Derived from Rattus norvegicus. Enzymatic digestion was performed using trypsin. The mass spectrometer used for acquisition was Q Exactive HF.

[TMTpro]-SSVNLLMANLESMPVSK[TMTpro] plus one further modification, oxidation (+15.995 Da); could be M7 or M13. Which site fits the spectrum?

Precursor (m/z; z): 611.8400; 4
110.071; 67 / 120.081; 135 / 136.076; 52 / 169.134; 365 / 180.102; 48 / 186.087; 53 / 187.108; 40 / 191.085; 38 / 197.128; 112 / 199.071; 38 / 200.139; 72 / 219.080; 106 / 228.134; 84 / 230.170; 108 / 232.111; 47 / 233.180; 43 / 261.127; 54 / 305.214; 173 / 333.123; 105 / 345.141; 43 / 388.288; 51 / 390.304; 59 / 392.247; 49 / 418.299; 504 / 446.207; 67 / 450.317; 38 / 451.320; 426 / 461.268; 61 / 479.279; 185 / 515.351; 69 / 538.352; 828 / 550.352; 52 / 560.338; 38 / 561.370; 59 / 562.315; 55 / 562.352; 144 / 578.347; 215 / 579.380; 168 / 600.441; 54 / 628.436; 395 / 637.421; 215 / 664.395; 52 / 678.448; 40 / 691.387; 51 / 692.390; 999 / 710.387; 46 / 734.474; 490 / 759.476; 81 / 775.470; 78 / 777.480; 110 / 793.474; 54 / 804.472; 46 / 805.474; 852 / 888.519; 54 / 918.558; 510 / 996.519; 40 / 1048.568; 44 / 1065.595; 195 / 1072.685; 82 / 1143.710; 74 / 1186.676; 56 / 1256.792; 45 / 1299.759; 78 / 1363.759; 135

The residue carrying it is M7: [TMTpro]-SSVNLLM[Oxidation]ANLESMPVSK[TMTpro]. b7 at 1065.595 and b10 at 1363.759 will fit M7 but will not fit M13.

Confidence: 0.99
Annotated peaks: y1 +K[TMTpro] (451.320) | y2 +S (538.352) | y3 +V (637.421) | y4 +P (734.474) | b1 +[TMTpro]-S (392.247) | b2 +S (479.279) | b3 +V (578.347) | b4 +N (692.390) | b5 +L (805.474) | b6 +L (918.558) | b7 +M[Oxidation] (1065.595) | b10 +ANL (1363.759) | b2-18 (461.268) | b3-18 (560.338) | b7-17 (1048.568) | b9-64 (1186.676) | b10-64 (1299.759) | a3 (550.352) | a4 (664.395) | a5 (777.480) | int(PV-28) (169.134) | int(AN) (186.087) | int(SV) (187.108) | int(M[Oxidation]A-28) (191.085) | int(PV) (197.128) | int(NL-28) (200.139) | int(M[Oxidation]A) (219.080) | int(NL) (228.134) | int(LM[Oxidation]) (261.127) | int(M[Oxidation]AN) (333.123) | int(LM[Oxidation]AN) (446.207) | tag ion (305.214)